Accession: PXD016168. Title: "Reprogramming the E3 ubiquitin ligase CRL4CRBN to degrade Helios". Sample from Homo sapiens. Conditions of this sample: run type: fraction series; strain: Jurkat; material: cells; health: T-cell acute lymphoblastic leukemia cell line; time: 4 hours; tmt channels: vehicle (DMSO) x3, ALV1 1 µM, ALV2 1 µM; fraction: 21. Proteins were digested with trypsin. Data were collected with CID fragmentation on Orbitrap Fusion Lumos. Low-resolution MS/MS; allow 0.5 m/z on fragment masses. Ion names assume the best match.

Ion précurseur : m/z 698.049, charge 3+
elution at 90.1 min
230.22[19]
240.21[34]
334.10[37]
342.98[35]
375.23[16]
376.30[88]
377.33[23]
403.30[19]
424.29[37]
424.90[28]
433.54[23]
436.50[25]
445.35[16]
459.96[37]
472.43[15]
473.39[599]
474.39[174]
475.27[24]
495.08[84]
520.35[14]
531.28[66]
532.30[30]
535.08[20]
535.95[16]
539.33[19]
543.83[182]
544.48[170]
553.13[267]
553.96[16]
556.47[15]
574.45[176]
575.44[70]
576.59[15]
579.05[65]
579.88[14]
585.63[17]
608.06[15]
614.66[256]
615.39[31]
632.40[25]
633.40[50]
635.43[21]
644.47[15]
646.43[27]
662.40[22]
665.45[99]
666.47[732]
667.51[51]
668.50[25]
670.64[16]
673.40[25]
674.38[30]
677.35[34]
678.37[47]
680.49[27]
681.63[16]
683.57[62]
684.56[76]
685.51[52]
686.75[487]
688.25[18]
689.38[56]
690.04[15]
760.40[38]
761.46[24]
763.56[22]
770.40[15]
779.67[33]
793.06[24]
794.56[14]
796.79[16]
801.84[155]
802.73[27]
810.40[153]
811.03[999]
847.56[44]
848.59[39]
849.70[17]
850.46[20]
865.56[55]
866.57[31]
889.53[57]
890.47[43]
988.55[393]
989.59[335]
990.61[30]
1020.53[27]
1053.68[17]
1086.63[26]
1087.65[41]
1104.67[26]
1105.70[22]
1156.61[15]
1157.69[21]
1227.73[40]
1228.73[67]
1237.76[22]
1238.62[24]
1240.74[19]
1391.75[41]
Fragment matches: 376.30: y1, 377.33: y1 isotope, 445.35: b2, 473.39: y2, 474.39: y2 isotope, 495.08: b7++, 553.13: y8++, 574.45: y3, 575.44: y3 isotope, 579.05: b9++, 614.66: b10++, 666.47: y10++, 673.40: b4, 684.56: y4-H2O, 686.75: b11-H2O++, 801.84: b13-H2O++ or b13-NH3++, 810.40: b13++, 847.56: y5-H2O, 865.56: y5, 866.57: y5 isotope, 889.53: b6, 988.55: b7, 1086.63: y8-H2O, 1087.65: y8-NH3, 1104.67: y8, 1105.70: y8 isotope, 1156.61: b9, 1227.73: b10
Suggested sequence: [+229.1629]-NTLDSEVPAAYQTPK[+229.1629]
Estimated confidence: confident, 99%
Modified residues: a TMT 6/10/11-plex tag on the N-terminus and a TMT 6/10/11-plex tag on K15 | Elemental formula: C87[13C]8H152N20[15N]2O30 | Calculated monoisotopic mass: 2091.1254 Da | Bonds covered: 10 of 14 | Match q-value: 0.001 | Source protein: Treslin (TICRR, Q7Z2Z1) | Organism: Homo sapiens | Measured neutral mass: 2091.125 Da | Stretches of unproven order: N1-T2, L3-D4, P8-A9, Y11-Q12